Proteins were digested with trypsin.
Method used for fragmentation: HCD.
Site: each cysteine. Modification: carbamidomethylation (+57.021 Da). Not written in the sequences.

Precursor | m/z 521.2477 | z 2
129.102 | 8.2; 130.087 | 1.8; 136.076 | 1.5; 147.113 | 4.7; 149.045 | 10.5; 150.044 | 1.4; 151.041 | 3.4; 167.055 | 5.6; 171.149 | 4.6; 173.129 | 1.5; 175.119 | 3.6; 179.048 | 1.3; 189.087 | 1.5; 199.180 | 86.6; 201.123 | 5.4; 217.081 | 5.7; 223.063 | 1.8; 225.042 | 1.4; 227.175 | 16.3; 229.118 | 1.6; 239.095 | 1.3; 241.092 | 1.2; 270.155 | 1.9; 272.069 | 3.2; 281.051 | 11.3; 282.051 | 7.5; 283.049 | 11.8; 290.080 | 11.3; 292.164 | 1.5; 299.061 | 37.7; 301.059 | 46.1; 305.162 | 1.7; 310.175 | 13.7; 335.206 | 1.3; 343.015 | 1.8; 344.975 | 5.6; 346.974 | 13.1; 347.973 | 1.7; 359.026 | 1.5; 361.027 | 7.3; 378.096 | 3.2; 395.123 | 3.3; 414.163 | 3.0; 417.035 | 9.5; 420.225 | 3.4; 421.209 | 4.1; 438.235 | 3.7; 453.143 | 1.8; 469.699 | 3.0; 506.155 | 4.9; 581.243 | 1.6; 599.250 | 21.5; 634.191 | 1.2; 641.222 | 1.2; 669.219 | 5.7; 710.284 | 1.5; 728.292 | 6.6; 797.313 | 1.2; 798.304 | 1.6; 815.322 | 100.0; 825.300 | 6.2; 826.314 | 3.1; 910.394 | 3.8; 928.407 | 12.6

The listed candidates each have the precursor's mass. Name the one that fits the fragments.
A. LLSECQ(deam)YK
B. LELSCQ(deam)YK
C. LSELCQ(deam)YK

A, peptide LLSECQ(deam)YK. Number of matched b and y ions: 7 for A, 4 for B and 5 for C.

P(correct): 0.99
Fragment annotation:
  815.322 y6
  199.180 a2
  599.250 y4
  227.175 b2
  310.175 y2
  928.407 y7
  290.080 int EC
  129.102 y1-H2O
  728.292 y5
  217.081 int SE
  201.123 int LS
  506.155 int SECQ(deam)
  147.113 y1
  421.209 y3-H2O
  910.394 y7-H2O
  272.069 int EC-H2O
  453.143 int CQ(deam)Y
  130.087 y1-NH3
  798.304 y6-NH3
  136.076 imm Y
  710.284 y5-H2O
  292.164 y2-H2O
  173.129 int LS-CO
  189.087 int SE-CO
  797.313 y6-H2O